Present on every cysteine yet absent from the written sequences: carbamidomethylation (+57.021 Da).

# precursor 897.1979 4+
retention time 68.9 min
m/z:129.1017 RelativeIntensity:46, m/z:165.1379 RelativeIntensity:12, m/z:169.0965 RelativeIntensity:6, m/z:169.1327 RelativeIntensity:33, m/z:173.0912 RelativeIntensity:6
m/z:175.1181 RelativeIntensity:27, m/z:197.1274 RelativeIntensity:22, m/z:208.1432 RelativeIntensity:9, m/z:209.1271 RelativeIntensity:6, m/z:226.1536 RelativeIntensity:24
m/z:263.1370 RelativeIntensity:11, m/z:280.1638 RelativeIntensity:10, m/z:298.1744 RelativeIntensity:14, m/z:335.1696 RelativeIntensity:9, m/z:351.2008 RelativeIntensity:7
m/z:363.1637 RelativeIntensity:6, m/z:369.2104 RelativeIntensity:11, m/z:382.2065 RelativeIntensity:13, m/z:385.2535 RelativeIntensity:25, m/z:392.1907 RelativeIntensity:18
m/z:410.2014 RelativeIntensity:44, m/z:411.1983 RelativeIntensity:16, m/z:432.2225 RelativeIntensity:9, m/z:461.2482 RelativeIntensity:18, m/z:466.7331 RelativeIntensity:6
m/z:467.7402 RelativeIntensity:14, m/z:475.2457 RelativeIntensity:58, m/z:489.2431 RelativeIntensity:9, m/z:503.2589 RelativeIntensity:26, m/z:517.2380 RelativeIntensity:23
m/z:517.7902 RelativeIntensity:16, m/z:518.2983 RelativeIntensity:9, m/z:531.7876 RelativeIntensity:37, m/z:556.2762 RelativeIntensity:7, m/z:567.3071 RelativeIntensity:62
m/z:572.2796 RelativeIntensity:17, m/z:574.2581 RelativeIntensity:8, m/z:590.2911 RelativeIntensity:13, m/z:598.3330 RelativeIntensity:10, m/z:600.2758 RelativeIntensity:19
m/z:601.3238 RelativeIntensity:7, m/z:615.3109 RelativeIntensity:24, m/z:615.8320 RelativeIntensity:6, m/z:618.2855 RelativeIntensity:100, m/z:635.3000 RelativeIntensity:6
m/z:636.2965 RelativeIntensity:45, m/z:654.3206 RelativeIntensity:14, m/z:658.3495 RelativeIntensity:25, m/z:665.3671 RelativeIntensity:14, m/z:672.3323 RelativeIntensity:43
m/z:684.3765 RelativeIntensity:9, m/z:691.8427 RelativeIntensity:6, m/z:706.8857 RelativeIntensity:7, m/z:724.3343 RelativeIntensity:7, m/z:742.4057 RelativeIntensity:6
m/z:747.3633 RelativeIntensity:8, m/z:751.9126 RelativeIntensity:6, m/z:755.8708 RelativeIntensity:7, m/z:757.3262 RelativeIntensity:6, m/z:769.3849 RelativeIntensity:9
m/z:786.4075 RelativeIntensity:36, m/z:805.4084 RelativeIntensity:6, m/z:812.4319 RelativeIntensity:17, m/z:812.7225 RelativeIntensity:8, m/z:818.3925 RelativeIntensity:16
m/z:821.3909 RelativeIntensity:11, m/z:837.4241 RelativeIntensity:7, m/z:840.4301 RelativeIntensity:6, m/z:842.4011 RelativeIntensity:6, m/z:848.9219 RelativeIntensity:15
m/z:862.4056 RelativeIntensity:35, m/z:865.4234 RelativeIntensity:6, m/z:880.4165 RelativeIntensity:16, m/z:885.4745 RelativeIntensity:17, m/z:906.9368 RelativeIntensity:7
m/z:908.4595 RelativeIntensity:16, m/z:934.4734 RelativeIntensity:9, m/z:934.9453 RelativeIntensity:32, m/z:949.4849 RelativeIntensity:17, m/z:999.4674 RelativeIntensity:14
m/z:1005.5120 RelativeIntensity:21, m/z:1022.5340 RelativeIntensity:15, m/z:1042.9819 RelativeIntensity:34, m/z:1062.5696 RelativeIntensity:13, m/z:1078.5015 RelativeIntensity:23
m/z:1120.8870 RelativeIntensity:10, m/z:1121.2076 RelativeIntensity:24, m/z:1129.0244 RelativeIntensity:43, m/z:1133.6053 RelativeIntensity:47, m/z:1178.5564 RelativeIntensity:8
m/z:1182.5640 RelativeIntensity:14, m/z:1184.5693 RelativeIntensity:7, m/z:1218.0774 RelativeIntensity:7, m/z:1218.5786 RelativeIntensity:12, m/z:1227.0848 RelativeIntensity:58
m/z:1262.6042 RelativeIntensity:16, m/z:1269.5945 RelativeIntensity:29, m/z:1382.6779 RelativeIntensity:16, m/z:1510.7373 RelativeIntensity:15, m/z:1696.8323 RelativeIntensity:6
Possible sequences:
#1 KPPVFDQHLAPVTASEGDSVQLSCHVQGSEPIR (firm, 99%)
Modified residues: only the fixed ones; Formula: C155H245N45O51S; Bonds covered: 24 of 32; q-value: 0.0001; Species: Mus musculus
Annotation: 169.0965: int(AP), 169.1327: int(PV-CO), 173.0912: int(TA), 175.1181: y1, 197.1274: int(PV), 208.1432: b2-H2O, 209.1271: b2-NH3, 226.1536: b2, 280.1638: int(PVT-H2O), 298.1744: int(PVT), 369.2104: int(APVT), 385.2535: y3, 466.7331: b8-NH3++, 475.2457: b8++, 503.2589: y9-NH3++, 531.7876: b9++, 556.2762: int(PPVFD), 567.3071: b10++, 601.3238: y5, 615.8320: b11++, 635.3000: y11++, 658.3495: y6, 665.3671: b12++, 691.8427: y12++, 706.8857: b13-H2O++, 724.3343: int(PVFDQH), 742.4057: b14-H2O++, 747.3633: y13-NH3++, 755.8708: y13++, 769.3849: y7-NH3, 786.4075: y7, 805.4084: y14++, 812.4319: b7, 818.3925: y23+++, 848.9219: y15++, 885.4745: y8, 934.9453: y17++, 949.4849: b8, 999.4674: y18++, 1005.5120: y9-NH3, 1022.5340: y9, 1042.9819: y19++, 1062.5696: b9, 1078.5015: y20++, 1129.0244: y21++, 1133.6053: b10, 1178.5564: y22++, 1182.5640: y10, 1218.0774: y23-H2O++, 1218.5786: y23-NH3++, 1227.0848: y23++, 1262.6042: y24++, 1269.5945: y11, 1382.6779: y12, 1510.7373: y13, 1696.8323: y15

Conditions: Material from Mus musculus was analysed. Recorded for this sample: strain: C57BL/6J; material: quadriceps muscle; extract: multiplexed kinase inhibitor bead enrichment. The peptides result from digestion with trypsin. Instrument: Q Exactive HF; fragmentation: HCD.